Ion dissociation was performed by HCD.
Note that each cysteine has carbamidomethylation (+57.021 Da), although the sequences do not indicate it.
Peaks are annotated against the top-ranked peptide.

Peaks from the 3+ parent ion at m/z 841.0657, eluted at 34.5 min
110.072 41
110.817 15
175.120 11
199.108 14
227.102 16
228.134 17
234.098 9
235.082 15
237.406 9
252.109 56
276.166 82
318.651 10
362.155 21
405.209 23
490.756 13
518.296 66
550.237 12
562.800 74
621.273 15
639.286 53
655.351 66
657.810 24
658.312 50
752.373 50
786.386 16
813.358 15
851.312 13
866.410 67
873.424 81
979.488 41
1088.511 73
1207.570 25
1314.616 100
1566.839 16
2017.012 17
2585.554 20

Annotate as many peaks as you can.
175.120 -> y1 +R | 276.166 -> y2 +T | 405.209 -> y3 +E | 518.296 -> y4 +L | 655.351 -> y5 +H | 786.386 -> y6 +M | 873.424 -> y7 +S | 1088.511 -> y9 +SQ | 1314.616 -> y11 +PE | 657.810 -> y11^2 | 252.109 -> b2 +HN | 639.286 -> b6 | 752.373 -> b7 +I | 866.410 -> b8 +N | 979.488 -> b9 +L | 1207.570 -> b11 +NN | 234.098 -> b2-18 | 235.082 -> b2-17 | 362.155 -> b3-18 | 550.237 -> b5-18 | 621.273 -> b6-18 | 199.108 -> int. PE-28 | 227.102 -> int. PE | 228.134 -> int. IN | 110.072 -> immonium H

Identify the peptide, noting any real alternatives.
HNQSTAINLNNPESQSMHLETR
P(correct): 99%

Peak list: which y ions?
y1, y2, y3, y4, y5, y6, y7, y9 and y11.